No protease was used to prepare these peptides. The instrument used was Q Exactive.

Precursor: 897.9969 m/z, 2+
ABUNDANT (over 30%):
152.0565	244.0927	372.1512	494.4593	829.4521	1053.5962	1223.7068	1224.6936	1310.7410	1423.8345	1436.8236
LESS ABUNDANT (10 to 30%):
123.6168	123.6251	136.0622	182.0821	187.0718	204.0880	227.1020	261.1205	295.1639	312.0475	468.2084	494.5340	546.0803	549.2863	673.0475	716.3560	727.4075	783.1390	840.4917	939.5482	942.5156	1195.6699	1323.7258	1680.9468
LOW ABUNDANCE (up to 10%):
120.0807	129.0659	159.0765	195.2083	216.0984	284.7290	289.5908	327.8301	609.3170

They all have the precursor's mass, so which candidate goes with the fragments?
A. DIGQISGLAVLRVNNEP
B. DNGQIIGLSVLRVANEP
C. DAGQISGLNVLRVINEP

Answer: C
Matching b and y ions: 3 for A, 2 for B and 12 for C.

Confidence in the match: 0.99
Identified fragments: AG internal 129.07, a2 159.08, b2 187.07, a3 216.10, y2-H2O 227.10, b3 244.09, b4 372.15, b5-NH3 468.21, y6 727.41, y7 840.49, y8 939.55, y9 1053.60, y11 1223.71, y12 1310.74, b13 1323.73, y13 1423.83, b14 1436.82